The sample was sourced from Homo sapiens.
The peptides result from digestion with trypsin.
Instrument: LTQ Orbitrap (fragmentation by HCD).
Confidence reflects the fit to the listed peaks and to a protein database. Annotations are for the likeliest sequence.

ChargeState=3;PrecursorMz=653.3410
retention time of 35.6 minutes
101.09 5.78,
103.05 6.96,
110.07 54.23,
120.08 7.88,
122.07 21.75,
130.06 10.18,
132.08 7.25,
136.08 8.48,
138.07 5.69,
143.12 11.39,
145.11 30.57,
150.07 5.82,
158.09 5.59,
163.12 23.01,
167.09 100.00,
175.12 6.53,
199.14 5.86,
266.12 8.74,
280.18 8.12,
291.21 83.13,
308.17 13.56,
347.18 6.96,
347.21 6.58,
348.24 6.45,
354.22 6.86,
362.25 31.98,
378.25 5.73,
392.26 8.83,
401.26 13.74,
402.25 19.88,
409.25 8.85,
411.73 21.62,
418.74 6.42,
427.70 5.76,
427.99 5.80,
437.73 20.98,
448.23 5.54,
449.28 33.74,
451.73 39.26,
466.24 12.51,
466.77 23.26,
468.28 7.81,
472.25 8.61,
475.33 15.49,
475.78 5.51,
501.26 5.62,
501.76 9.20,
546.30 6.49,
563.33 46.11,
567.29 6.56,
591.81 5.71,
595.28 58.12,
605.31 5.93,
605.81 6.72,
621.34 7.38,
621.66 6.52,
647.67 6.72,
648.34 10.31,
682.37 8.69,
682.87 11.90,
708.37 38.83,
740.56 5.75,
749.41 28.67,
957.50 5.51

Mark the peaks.
y1 = 291.21, y2 = 362.25, y3 = 449.28, y4 = 563.33, y5 = 749.41, y7 = 957.50, y10^2+ = 682.37, b1 = 308.17, b3 = 466.24, b4 = 595.28, b5 = 708.37, b6^2+ = 451.73, b7^2+ = 501.26, b9^2+ = 605.31, y4-NH3 = 546.30, b3-H2O = 448.23, a1 = 280.18, a4 = 567.29, prec-NH3^3+ = 647.67, imm H = 110.07, imm Y = 136.08, tag ion = 145.11, b9^2+ 13C = 605.81, y10^2+ 13C = 682.87

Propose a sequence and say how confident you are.
[+144.1021]-YSAELH[+57.0215]VAHWNSAK[+144.1021] 90%

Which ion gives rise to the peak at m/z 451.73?
m/z 451.73 = b6^2+; the first 6 residues (YSAELH), charge 2+.